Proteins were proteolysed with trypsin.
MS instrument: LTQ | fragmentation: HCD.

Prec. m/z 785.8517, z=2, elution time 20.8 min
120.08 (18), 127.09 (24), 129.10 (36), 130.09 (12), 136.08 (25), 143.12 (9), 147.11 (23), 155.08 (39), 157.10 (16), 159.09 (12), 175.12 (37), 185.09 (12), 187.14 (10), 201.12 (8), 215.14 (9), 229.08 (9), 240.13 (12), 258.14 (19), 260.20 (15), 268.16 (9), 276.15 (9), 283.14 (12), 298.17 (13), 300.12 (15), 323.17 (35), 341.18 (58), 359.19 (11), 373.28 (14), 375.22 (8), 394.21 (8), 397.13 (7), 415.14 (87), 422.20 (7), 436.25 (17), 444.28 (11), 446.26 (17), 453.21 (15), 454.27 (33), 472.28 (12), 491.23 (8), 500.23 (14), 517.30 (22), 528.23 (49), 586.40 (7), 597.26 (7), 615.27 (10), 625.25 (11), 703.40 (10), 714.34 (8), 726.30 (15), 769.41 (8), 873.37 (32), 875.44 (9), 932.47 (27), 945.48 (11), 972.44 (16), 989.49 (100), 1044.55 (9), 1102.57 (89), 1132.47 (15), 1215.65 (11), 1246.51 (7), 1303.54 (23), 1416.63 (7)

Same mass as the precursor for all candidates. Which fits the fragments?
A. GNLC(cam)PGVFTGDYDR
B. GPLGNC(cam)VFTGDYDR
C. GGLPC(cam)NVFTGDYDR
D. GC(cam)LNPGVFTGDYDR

Option B, GPLGNC(cam)VFTGDYDR. Matched b and y fragment ions: 6 for A, 12 for B, 7 for C and 6 for D.

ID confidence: 99%
What each peak is: F immonium = 120.08; a2 = 127.09; Y immonium = 136.08; b2 = 155.08; y1 = 175.12; b3 = 268.16; b5-NH3 = 422.20; y3 = 453.21; y5 = 625.25; y6 = 726.30; y7 = 873.37; y8 = 972.44; y9 = 1132.47; y10 = 1246.51; y11 = 1303.54; y12 = 1416.63